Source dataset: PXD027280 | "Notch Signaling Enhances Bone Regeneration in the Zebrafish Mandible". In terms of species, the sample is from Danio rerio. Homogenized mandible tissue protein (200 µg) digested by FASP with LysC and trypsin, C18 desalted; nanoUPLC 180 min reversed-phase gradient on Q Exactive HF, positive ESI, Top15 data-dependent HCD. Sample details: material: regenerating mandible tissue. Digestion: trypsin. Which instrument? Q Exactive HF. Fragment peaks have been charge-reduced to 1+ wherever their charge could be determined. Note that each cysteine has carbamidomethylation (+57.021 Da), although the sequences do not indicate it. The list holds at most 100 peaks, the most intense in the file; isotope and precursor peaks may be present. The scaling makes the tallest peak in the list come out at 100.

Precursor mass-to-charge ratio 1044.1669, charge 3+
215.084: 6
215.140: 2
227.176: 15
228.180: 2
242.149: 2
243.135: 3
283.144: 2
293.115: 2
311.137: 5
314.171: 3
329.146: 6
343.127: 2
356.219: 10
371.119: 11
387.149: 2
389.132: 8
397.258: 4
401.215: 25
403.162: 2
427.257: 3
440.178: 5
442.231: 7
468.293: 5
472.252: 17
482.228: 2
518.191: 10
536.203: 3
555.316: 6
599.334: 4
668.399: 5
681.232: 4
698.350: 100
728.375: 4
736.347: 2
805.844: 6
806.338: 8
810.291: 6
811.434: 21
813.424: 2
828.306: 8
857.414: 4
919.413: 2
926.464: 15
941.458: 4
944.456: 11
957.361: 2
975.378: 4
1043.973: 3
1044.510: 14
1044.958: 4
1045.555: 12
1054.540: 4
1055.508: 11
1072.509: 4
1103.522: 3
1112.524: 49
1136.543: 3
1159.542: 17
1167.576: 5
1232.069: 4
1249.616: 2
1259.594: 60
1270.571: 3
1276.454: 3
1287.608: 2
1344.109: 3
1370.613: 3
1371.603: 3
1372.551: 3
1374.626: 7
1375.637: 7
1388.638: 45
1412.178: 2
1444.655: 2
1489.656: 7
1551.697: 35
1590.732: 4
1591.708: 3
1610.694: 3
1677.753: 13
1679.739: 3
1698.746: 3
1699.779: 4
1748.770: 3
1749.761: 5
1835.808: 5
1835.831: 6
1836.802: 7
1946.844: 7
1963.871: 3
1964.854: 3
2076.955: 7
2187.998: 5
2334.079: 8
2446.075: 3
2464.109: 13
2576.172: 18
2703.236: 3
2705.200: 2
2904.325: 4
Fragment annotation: 397.258 = y3, 468.293 = y4, 599.334 = y5, 728.375 = y6, 857.414 = y7, 944.456 = y8, 1072.509 = y9, 1159.542 = y10, 1287.608 = y11, 1374.626 = y12, 1489.656 = y13, 1590.732 = y14, 1677.753 = y15, 1748.770 = y16, 1835.808 = y17, 1963.871 = y18, 2076.955 = y19, 2334.079 = y21, 1232.069 = y22++, 2576.172 = y23, 2904.325 = y26, 227.176 = b2, 356.219 = b3, 427.257 = b4, 555.316 = b5, 668.399 = b6, 1054.540 = b9, 1270.571 = y11-NH3, 1946.844 = y18-NH3, 2187.998 = y20-NH3, 2446.075 = y22-NH3, 1344.109 = y24-NH3++, 311.137 = int EAQ-H2O, 314.171 = int LEA, 329.146 = int EAQ, 387.149 = int EEQ, 442.231 = int LEAQ, 228.180 = b2 isotope, 1375.637 = y12 isotope, 1749.761 = y16 isotope, 1836.802 = y17 isotope
Matches: {"LLEAQLEEQLQSASTDSQSQSEEMAHLK": "near certain, 99%"}
Mods: none | Error: +0.5 ppm | Measured neutral mass: 3129.479 Da | Order taken from the database: E8-Q9, H26-K28